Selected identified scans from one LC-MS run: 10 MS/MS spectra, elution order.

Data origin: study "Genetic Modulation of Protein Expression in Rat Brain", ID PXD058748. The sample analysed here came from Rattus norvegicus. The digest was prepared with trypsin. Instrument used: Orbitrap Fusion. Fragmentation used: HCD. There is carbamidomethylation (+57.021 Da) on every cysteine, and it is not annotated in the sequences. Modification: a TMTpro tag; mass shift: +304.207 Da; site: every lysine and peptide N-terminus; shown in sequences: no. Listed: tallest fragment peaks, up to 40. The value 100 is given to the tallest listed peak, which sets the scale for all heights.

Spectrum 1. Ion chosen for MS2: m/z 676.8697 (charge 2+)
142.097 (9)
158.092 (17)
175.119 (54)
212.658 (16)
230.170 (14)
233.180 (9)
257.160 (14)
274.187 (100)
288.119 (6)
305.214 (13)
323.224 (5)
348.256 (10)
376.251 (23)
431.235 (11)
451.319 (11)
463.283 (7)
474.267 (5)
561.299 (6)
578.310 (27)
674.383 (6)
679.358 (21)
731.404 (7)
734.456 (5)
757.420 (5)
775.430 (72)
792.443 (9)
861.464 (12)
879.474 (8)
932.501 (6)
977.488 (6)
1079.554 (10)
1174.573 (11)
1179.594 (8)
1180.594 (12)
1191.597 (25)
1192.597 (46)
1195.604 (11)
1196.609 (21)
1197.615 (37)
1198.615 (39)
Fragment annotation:
175.119 y_1 +R
274.187 y_2 +V
474.267 y_4 +AE
561.299 y_5 +S
674.383 y_6 +L
775.430 y_7 +T
977.488 y_9 +SD
376.251 b_1 +A
463.283 b_2 +S
578.310 b_3 +D
679.358 b_4 +T
792.443 b_5 +L
879.474 b_6 +S
1079.554 b_8 +AE
158.092 y_1-NH3
257.160 y_2-NH3
757.420 y_7-H2O
861.464 b_6-H2O
932.501 b_7-H2O
348.256 a_1
288.119 internal SAE
305.214 cleaved tag
Match: ASDTLSAEVR (high)
Modifications: only the fixed ones
Elemental formula: C50[13C]7H98N14[15N]2O21
Explained intensity: 60%
Order not fixed by the main ion series: A7-E8

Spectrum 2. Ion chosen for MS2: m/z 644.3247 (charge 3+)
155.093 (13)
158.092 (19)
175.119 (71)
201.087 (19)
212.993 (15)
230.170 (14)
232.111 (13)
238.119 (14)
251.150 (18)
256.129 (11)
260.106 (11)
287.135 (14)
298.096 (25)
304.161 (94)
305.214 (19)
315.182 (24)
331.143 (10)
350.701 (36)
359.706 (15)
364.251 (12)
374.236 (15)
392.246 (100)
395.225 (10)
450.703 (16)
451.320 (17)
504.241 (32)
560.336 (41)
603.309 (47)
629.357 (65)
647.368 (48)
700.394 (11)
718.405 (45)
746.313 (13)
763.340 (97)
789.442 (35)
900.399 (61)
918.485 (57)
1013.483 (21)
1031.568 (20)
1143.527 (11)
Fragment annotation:
175.119 y_1 +R
304.161 y_2 +E
504.241 y_4 +AE
603.309 y_5 +V
763.340 y_6 +C
900.399 y_7 +H
450.703 y_7 2+
1013.483 y_8 +L
392.246 b_1 +S
560.336 b_3 +PA
647.368 b_4 +S
718.405 b_5 +A
789.442 b_6 +A
918.485 b_7 +E
1031.568 b_8 +L
158.092 y_1-NH3
287.135 y_2-NH3
746.313 y_6-NH3
629.357 b_4-H2O
700.394 b_5-H2O
364.251 a_1
201.087 internal AE
232.111 internal CV-CO
238.119 internal PAS-H2O
251.150 internal LH
256.129 internal PAS
260.106 internal CV
298.096 internal HC
331.143 internal CVA
305.214 cleaved tag
Match: SPASAAELHCVAEER (high)
Modifications: only the fixed ones
Elemental formula: C74[13C]7H132N22[15N]2O28S
Explained intensity: 86%
Protein match: Adenomatous polyposis coli protein (Apc, P70478)
Organism: Rattus norvegicus
Order not fixed by the main ion series: P2-A3, A12-E13

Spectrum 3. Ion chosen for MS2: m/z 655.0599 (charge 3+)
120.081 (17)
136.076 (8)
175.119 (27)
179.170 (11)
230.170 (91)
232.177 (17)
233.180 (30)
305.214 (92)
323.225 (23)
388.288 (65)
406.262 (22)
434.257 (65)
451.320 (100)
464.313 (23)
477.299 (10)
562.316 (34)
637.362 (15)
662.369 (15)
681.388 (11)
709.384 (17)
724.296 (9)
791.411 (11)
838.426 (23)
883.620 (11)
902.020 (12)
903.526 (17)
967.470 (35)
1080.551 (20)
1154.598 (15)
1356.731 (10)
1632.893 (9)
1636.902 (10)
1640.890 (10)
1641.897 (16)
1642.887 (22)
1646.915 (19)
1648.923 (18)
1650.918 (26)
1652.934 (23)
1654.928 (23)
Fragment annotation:
451.320 y_1 +K
883.620 y_2 +K
434.257 b_1 +E
562.316 b_2 +Q
709.384 b_3 +F
838.426 b_4 +E
967.470 b_5 +E
1080.551 b_6 +L
406.262 a_1
681.388 a_3
120.081 imm F
305.214 cleaved tag
Match: EQFEELKK (high)
Modifications: only the fixed ones
Elemental formula: C71[13C]21H150N14[15N]6O25
Explained intensity: 43%
Protein match: Rabenosyn, RAB effector (Rbsn, D3ZL11)
Organism: Rattus norvegicus
Order not fixed by the main ion series: none

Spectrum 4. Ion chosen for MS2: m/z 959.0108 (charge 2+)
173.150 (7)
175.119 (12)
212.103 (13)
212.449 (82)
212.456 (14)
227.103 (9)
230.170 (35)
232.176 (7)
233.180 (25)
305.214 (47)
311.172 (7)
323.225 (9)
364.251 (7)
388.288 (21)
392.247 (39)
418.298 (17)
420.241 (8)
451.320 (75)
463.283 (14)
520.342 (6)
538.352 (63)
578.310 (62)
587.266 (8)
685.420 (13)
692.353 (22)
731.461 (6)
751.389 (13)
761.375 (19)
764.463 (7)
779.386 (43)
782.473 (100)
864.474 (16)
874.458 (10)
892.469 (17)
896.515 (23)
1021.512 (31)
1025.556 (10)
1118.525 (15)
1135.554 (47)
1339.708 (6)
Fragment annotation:
451.320 y_1 +K
538.352 y_2 +S
685.420 y_3 +F
782.473 y_4 +P
896.515 y_5 +N
1025.556 y_6 +E
1339.708 y_9 +NSL
392.247 b_1 +S
463.283 b_2 +A
578.310 b_3 +D
692.353 b_4 +N
779.386 b_5 +S
892.469 b_6 +L
1021.512 b_7 +E
1135.554 b_8 +N
520.342 y_2-H2O
764.463 y_4-H2O
761.375 b_5-H2O
874.458 b_6-H2O
1118.525 b_8-NH3
364.251 a_1
751.389 a_5
864.474 a_6
212.103 internal NP
305.214 cleaved tag
Match: SADNSLENPFSK (high)
Modifications: only the fixed ones
Elemental formula: C71[13C]14H135N17[15N]4O28
Explained intensity: 73%
Protein match: Disabled homolog 2 (Dab2, O88797)
Organism: Rattus norvegicus
Order not fixed by the main ion series: none

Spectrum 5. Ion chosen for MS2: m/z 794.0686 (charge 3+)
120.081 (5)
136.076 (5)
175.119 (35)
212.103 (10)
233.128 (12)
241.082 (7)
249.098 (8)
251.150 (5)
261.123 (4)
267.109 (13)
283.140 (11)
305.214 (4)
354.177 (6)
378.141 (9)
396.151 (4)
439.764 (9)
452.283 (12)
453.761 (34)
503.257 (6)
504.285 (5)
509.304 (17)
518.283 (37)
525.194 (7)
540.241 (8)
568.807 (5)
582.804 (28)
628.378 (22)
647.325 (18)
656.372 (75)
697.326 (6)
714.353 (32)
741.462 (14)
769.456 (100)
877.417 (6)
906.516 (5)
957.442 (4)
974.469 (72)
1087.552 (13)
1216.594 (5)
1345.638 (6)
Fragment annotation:
175.119 y_1 +R
503.257 y_5
714.353 y_7 +PN
877.417 y_8 +Y
974.469 y_9 +P
1087.552 y_10 +L
1216.594 y_11 +E
1345.638 y_12 +E
452.283 b_1 +F
509.304 b_2 +G
656.372 b_3 +F
769.456 b_4 +L
906.516 b_5 +H
453.761 b_5 2+
518.283 b_6 2+ +E
582.804 b_7 2+ +E
647.325 b_8 2+ +E
697.326 y_7-NH3
957.442 y_9-NH3
628.378 a_3
741.462 a_4
212.103 internal PN
233.128 internal PY-CO
249.098 internal HE-H2O
251.150 internal LH
261.123 internal PY
267.109 internal HE
283.140 internal PNA
354.177 internal PNAA
378.141 internal HEE-H2O
396.151 internal HEE
525.194 internal HEEE
540.241 internal PNAAAD
120.081 imm F
136.076 imm Y
305.214 cleaved tag
Match: FGFLHEEELPYPNAAADR (high)
Modifications: only the fixed ones
Elemental formula: C103[13C]7H159N25[15N]2O32
Explained intensity: 96%
Order not fixed by the main ion series: P12-N13, A14-D17

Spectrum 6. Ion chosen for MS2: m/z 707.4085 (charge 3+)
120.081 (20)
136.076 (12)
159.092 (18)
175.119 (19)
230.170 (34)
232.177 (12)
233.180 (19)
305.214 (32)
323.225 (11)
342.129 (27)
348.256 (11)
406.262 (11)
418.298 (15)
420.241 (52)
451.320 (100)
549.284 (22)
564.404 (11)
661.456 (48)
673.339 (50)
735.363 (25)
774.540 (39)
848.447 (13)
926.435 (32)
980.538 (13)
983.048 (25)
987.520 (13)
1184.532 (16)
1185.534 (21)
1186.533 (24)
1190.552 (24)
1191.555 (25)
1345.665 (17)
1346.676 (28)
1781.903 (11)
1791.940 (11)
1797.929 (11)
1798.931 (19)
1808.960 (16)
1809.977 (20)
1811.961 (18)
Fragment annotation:
451.320 y_1 +K
564.404 y_2 +I
661.456 y_3 +P
774.540 y_4 +L
420.241 b_1 +D
549.284 b_2 +E
735.363 b_3 +W
848.447 b_4 +L
1345.665 b_8
673.339 b_8 2+
987.520 b_5-NH3
342.129 internal PED
159.092 imm W
305.214 cleaved tag
1346.676 b_8 iso1
Match: DEWLRPEDLPIK at M+1 (fairly high)
Modifications: only the fixed ones
Elemental formula: C85[13C]14H157N19[15N]4O27
Explained intensity: 53%
Order not fixed by the main ion series: R5-D8

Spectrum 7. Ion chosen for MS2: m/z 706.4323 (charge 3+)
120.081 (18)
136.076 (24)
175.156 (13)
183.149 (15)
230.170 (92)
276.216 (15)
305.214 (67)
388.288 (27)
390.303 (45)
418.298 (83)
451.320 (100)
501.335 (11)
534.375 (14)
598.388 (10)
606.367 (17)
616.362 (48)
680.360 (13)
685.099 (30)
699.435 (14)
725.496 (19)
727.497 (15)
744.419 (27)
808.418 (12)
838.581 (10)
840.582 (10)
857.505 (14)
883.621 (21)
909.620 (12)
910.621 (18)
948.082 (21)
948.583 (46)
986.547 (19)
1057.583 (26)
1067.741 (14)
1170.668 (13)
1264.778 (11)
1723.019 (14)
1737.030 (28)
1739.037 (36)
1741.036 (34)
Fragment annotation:
451.320 y_1 +K
883.621 y_2 +K
1067.741 y_4 +AL
534.375 y_4 2+
418.298 b_1 +L
680.360 b_3 +M[Oxidation]D
808.418 b_4 +Q
501.335 b_2-CH4SO
616.362 b_3-CH4SO
744.419 b_4-CH4SO
857.505 b_5-CH4SO
986.547 b_6-CH4SO
1057.583 b_7-CH4SO
1170.668 b_8-CH4SO
390.303 a_1
685.099 prec-CH4SO 3+
305.214 cleaved tag
Match: LM[Oxidation]DQLEALKK (high)
Modifications: oxidation on M2
Elemental formula: C76[13C]21H168N16[15N]6O26S
Explained intensity: 52%
Protein match: Vacuolar protein sorting-associated protein VTA1 homolog (Vta1, A6JP73)
Organism: Rattus norvegicus
Order not fixed by the main ion series: M2-D3, L5-E6, A7-L8

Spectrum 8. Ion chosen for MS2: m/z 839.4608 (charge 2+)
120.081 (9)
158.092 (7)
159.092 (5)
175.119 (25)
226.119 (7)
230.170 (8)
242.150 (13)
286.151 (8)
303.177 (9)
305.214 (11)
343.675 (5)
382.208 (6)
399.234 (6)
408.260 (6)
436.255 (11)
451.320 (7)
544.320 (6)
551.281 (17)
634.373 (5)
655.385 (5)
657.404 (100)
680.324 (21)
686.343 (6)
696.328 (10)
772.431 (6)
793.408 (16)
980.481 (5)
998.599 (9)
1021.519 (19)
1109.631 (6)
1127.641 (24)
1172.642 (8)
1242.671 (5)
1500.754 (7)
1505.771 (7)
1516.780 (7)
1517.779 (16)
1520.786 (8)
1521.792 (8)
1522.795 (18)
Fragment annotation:
175.119 y_1 +R
303.177 y_2 +Q
544.320 y_4 +QL
657.404 y_5 +L
772.431 y_6 +D
998.599 y_8 +LL
1127.641 y_9 +E
1242.671 y_10 +D
436.255 b_1 +M
551.281 b_2 +D
680.324 b_3 +E
793.408 b_4 +L
1021.519 b_6 +LD
158.092 y_1-NH3
286.151 y_2-NH3
399.234 y_3-NH3
1109.631 y_9-H2O
408.260 a_1
242.150 internal LQ
305.214 cleaved tag
Match: MDELLDLQLQR (high)
Modifications: only the fixed ones
Elemental formula: C66[13C]7H125N17[15N]2O23S
Explained intensity: 67%
Protein match: Pleckstrin homology domain containing A6 (Plekha6, A0A8I6AI30)
Organism: Rattus norvegicus
Order not fixed by the main ion series: Q8-L9

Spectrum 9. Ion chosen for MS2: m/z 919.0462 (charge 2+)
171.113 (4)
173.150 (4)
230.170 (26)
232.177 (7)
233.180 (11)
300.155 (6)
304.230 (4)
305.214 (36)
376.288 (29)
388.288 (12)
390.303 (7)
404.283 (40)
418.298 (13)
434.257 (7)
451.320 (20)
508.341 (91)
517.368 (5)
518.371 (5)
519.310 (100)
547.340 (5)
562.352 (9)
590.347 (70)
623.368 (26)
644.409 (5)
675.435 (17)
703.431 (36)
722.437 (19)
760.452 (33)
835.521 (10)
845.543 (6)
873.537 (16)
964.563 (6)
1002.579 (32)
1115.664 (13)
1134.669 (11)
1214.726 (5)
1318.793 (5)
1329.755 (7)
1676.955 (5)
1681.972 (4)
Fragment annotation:
451.320 y_1 +K
508.341 y_2 +G
623.368 y_3 +D
722.437 y_4 +V
835.521 y_5 +I
964.563 y_6 +E
1134.669 y_8 +GL
1318.793 y_10 +AI
404.283 b_1 +V
519.310 b_2 +D
590.347 b_3 +A
703.431 b_4 +I
760.452 b_5 +G
873.537 b_6 +L
1002.579 b_7 +E
1115.664 b_8 +I
1214.726 b_9 +V
1329.755 b_10 +D
376.288 a_1
562.352 a_3
675.435 a_4
845.543 a_6
171.113 internal IG
300.155 internal DAI
305.214 cleaved tag
Match: VDAIGLEIVDGK (high)
Modifications: only the fixed ones
Elemental formula: C70[13C]14H143N15[15N]4O25
Explained intensity: 84%
Order not fixed by the main ion series: none

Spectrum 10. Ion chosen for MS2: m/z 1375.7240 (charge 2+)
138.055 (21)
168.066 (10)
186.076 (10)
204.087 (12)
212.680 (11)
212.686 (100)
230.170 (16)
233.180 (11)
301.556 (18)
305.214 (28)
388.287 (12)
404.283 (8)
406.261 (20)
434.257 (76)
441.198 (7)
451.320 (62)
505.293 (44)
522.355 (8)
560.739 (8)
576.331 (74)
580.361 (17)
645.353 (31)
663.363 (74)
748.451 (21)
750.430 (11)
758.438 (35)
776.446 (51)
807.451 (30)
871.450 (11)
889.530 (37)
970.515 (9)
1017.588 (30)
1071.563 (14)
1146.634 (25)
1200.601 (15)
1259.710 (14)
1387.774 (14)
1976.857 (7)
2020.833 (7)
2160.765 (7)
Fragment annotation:
451.320 y_1 +K
580.361 y_2 +E
871.450 y_5 +GSM[Oxidation]
434.257 b_1 +E
505.293 b_2 +A
576.331 b_3 +A
663.363 b_4 +S
776.446 b_5 +I
889.530 b_6 +L
1017.588 b_7 +Q
1146.634 b_8 +E
1259.710 b_9 +L
1387.774 b_10 +Q
750.430 y_4-CH4SO
807.451 y_5-CH4SO
970.515 y_6-CH4SO
1071.563 y_7-CH4SO
1200.601 y_8-CH4SO
645.353 b_4-H2O
758.438 b_5-H2O
406.261 a_1
748.451 a_5
305.214 cleaved tag
Match: EAASILQELQVETYGSM[Oxidation]EK (high)
Modifications: oxidation on M17
Elemental formula: C107[13C]14H198N24[15N]4O41S
Explained intensity: 73%
Order not fixed by the main ion series: V11-Y14, G15-M17